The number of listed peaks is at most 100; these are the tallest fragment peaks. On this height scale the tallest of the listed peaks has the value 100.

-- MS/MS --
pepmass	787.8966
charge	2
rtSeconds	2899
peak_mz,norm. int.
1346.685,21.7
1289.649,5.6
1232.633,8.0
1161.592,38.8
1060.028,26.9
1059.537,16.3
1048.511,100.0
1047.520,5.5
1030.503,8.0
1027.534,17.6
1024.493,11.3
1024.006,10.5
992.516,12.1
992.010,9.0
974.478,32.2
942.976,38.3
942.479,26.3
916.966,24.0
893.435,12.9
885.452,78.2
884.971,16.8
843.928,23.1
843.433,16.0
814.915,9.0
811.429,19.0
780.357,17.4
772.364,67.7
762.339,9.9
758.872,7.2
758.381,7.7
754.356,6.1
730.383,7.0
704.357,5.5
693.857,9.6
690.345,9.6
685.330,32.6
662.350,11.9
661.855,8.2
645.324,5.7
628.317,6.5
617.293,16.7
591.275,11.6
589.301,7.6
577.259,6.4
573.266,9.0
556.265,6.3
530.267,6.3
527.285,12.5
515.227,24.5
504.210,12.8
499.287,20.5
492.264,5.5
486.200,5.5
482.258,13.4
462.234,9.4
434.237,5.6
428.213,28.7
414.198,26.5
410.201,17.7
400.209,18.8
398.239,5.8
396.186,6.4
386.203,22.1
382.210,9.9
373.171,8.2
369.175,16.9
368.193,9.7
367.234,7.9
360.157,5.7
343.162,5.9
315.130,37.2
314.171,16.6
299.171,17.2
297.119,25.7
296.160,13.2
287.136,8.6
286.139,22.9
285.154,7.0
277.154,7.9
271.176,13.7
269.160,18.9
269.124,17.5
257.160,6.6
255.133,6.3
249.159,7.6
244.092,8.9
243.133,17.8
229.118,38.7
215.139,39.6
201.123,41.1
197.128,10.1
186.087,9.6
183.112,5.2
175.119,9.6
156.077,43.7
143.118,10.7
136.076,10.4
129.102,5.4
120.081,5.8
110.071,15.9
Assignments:
ion	m/z
y1 +H	156.077
y2 +I	269.160
y4 +DM	515.227
y5 +I	628.317
y6 +G	685.330
y7 +S	772.364
y8 +L	885.452
y9 +Y	1048.511
y10 +I	1161.592
y11 +A	1232.633
y12 +G	1289.649
y12 2+	645.324
y13 +G	1346.685
b2 +VE	229.118
b3 +G	286.139
b4 +G	343.162
b5 +A	414.198
b6 +I	527.285
b7 +Y	690.345
y7-H2O	754.356
y9-H2O	1030.503
b5-H2O	396.186
a2	201.123
a5	386.203
a6	499.287
a7	662.350
internal GGA	186.087
internal EGG	244.092
internal IY-CO	249.159
internal IY	277.154
internal GGAI	299.171
internal EGGA	315.130
internal IDM	360.157
internal SGID	373.171
immonium H	110.071
immonium Y	136.076
Rank 1: VEGGAIYLSGIDMIH
Certainty: 99%
Calculated mass: 1573.7810 Da | Precursor error: -1.5 ppm | Intensity explained: 49% | Bonds covered: 12 of 14 | Source protein: tRNA (adenine(37)-N6)-methyltransferase (TRMO, Q9BU70) | Neutral mass: 1573.779 Da

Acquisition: Source organism: Homo sapiens. Fragmentation was done with HCD.